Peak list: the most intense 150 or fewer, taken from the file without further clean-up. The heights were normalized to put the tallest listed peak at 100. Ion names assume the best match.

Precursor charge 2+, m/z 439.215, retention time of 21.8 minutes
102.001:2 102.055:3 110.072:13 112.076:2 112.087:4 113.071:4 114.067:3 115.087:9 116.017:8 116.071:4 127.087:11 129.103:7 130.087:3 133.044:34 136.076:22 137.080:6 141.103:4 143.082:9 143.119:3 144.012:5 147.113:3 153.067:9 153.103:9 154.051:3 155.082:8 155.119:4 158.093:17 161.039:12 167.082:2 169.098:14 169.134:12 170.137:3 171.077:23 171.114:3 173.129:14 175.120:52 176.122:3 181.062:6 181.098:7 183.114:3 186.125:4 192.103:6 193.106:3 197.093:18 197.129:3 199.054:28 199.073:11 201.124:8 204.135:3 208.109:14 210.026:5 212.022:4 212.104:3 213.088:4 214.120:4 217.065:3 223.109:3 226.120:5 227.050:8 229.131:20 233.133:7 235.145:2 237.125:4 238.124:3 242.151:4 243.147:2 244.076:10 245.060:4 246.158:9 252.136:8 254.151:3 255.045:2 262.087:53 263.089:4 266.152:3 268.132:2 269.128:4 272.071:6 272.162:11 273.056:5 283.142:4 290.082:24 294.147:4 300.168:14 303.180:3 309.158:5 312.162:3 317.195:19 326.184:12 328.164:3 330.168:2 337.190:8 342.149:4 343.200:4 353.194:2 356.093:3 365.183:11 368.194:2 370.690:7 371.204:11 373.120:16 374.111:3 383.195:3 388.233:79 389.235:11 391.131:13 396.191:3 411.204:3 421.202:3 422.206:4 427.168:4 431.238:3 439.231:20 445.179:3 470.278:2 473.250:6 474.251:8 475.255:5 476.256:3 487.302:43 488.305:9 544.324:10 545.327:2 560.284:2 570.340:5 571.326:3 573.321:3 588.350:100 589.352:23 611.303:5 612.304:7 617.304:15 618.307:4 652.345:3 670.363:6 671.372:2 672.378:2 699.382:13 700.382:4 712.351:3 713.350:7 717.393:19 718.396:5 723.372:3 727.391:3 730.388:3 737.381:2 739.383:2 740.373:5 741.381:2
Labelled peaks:
175.120  y1
246.158  y2
317.195  y3
388.233  y4
487.302  y5
588.350  y6
717.393  y7
290.082  b2
391.131  b3
158.093  y1-NH3
229.131  y2-NH3
300.168  y3-NH3
371.204  y4-NH3
470.278  y5-NH3
570.340  y6-H2O
571.326  y6-NH3
699.382  y7-H2O
272.071  b2-H2O
373.120  b3-H2O
133.044  a1
262.087  a2
115.087  AA-CO internal
143.082  AA internal
143.119  VA-CO internal
171.114  VA internal
173.129  TV-CO internal
183.114  TV-H2O internal
201.124  TV internal
214.120  AAA internal
242.151  VAA internal
254.151  TVA-H2O internal
272.162  TVA internal
330.168  ETV internal
343.200  TVAA internal
102.055  imm(E)
112.087  imm(R-NH3)
176.122  y1 isotope
263.089  a2 isotope
389.235  y4 isotope
488.305  y5 isotope
589.352  y6 isotope
700.382  y7-H2O isotope
718.396  y7 isotope
Peptide: C(cam)ETVAAAR
Estimated confidence: 99%
Modifications: carbamidomethylation on C1; Chemical formula: C34H60N12O13S; Calculated monoisotopic mass: 876.4124 Da; Explained intensity: 53%; Bond coverage: 7 of 7; Protein: Platelet-derived growth factor subunit B (PDGFB, P01127); Position in protein: 180-187; Stretches of unproven order: none

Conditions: The sample derives from Homo sapiens. Conditions of this sample: material: decellularized lung tissue. Cleaved with trypsin. The mass spectrometer used was Orbitrap Fusion Lumos, with HCD as the fragmentation method.